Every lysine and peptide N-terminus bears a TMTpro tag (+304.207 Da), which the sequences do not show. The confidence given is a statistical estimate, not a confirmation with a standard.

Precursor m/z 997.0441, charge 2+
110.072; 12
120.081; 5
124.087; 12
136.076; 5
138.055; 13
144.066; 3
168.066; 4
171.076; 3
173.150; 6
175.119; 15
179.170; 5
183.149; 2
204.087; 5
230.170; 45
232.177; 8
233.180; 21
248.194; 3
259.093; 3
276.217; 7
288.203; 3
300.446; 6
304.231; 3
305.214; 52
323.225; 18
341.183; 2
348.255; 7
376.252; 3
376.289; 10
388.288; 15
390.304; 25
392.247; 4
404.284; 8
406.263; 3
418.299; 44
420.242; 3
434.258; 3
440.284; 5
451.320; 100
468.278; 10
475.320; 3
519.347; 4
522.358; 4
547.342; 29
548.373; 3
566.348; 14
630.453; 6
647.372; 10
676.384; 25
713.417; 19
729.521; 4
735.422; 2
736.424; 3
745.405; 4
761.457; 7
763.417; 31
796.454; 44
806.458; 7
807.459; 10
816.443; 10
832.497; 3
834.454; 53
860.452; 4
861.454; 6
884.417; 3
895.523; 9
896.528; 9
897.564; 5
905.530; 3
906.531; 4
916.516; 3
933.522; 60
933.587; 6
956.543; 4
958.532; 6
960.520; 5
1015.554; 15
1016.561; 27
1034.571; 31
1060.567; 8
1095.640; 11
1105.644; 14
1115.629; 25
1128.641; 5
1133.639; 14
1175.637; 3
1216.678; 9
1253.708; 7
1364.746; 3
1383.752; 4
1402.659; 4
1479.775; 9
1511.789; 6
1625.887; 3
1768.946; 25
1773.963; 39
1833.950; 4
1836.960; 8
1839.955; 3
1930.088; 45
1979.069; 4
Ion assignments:
451.320,y1 +K
566.348,y2 +D
713.417,y3 +F
860.452,y4 +M[Oxidation]
1060.567,y6 +TV
418.299,b1 +L
547.342,b2 +E
676.384,b3 +E
763.417,b4 +S
834.454,b5 +A
933.522,b6 +V
1034.571,b7 +T
1133.639,b8 +V
796.454,y4-CH4SO
895.523,y5-CH4SO
1095.640,y7-CH4SO
1253.708,y9-CH4SO
1511.789,y11-CH4SO
745.405,b4-H2O
816.443,b5-H2O
1016.561,b7-H2O
1115.629,b8-H2O
1216.678,b9-CH4SO
390.304,a1
519.347,a2
735.422,a4
806.458,a5
905.530,a6
1105.644,a8
259.093,internal EE
120.081,immonium F
305.214,whole tag
896.528,y5-CH4SO isotope
First choice: LEESAVTVM[Oxidation]FDK
Estimated confidence: high
Alternatives: none
PTMs: oxidation on M9
Precursor mass error: +0.1 ppm
Intensity explained: 57%
Backbone bonds with an ion: 11 of 11
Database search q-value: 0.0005
Residues the ladder does not order: none

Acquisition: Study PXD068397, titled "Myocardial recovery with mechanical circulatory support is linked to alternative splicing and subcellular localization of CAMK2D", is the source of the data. Sample species: Homo sapiens. Cleaved with trypsin. Instrument used: Q Exactive HF-X. Multiply charged fragments may be listed at their singly charged m/z, since the data were charge-deconvoluted.